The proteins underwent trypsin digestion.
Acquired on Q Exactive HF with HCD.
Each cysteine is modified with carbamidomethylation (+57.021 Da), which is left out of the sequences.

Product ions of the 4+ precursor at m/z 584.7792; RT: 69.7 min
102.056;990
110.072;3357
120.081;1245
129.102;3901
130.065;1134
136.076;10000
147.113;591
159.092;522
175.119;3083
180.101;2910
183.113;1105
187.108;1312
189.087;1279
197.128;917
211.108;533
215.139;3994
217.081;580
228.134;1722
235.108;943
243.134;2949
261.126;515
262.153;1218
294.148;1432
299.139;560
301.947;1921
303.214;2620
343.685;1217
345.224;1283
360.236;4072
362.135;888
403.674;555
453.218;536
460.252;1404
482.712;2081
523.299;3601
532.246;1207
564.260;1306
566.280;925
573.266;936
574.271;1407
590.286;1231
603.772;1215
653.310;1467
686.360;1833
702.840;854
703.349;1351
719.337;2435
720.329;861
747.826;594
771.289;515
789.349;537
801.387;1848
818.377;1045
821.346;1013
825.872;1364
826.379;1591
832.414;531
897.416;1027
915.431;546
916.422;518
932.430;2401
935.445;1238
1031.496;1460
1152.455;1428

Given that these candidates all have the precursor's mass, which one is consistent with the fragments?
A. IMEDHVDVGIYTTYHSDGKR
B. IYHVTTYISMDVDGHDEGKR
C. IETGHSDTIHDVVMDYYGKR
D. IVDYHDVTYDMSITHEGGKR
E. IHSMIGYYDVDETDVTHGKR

Answer: C, IETGHSDTIHDVVMDYYGKR. Ion matches (b and y): 4 for A, 4 for B, 15 for C, 3 for D and 4 for E.

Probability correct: 99%
Annotation:
Imm-E 102.056
Imm-H 110.072
Imm-Y 136.076
y1 175.119
int(DT-CO) 189.087
a2 215.139
int(DT) 217.081
b2 243.134
y4(2+) 262.153
y2 303.214
y5(2+) 343.685
y3 360.236
y4 523.299
b11(2+) 603.772
b12(2+) 653.310
y5 686.360
b13(2+) 702.840
y6 801.387
b15(2+) 825.872
b15(2+) 13C 826.379
y7 932.430
y8 1031.496